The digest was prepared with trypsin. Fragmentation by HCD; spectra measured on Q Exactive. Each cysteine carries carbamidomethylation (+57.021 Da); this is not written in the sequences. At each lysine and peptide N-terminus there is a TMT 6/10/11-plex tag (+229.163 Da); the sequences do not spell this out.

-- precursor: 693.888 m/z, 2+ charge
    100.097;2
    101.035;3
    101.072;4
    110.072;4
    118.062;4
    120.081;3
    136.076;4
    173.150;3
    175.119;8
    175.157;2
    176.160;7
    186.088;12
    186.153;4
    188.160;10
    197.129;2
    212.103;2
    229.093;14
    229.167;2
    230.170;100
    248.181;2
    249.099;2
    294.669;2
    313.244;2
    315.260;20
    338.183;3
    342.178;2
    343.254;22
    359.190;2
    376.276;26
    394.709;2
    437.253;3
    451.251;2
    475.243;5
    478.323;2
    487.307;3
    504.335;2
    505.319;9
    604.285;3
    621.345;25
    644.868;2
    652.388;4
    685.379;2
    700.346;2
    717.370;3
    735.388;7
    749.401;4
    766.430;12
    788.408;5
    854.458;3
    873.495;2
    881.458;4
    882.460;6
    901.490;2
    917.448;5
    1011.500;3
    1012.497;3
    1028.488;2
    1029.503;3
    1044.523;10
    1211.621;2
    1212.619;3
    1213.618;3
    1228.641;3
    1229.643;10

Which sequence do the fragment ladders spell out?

For the precursor at m/z 693.888 in charge state 2+, the neutral mass is 1385.761 Da.

From a start of water plus a proton (19.018), the y ions read from the C-terminal end:
y1 376.276: +357.258 = K(+229.16)
y2 505.319: +129.043 = E
y3 652.388: +147.069 = F
y4 766.430: +114.042 = N
y5 881.458: +115.028 = D
y6 1044.523: +163.065 = Y
Delta mass, final y ion to intact peptide (MH+): 342.25 = L/I with the terminal +229.16

b series from the N-terminal end, starting value H+ (1.007):
b1 343.254: +342.247 = L/I with the terminal +229.16
b3 621.345: +278.091 = a mass that would fit D + Y, or F + M, or M + M(+15.99)
b4 735.388: +114.043 = N
b5 882.460: +147.072 = F
b6 1011.500: +129.040 = E
Delta (MH+ - H2O - last b): 357.26 = K(+229.16)

The peptide comes out as IYDNFEK, calculated mass 1385.760 Da. Caveat: nothing in these steps tells L from I.

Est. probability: 0.99
Assignments: Imm-F 120.081 | Imm-Y 136.076 | cleaved tag 230.170 | a(1) 315.260 | b(1) 343.254 | y(1) 376.276 | a(2) 478.323 | y(2)-H2O 487.307 | y(2) 505.319 | b(3) 621.345 | y(3) 652.388 | precursor-NH3++ 685.379 | b(4) 735.388 | y(4)-NH3 749.401 | y(4) 766.430 | a(5) 854.458 | y(5) 881.458 | b(5) 882.460 | b(6) 1011.500 | b(6) 13C 1012.497 | y(6) 1044.523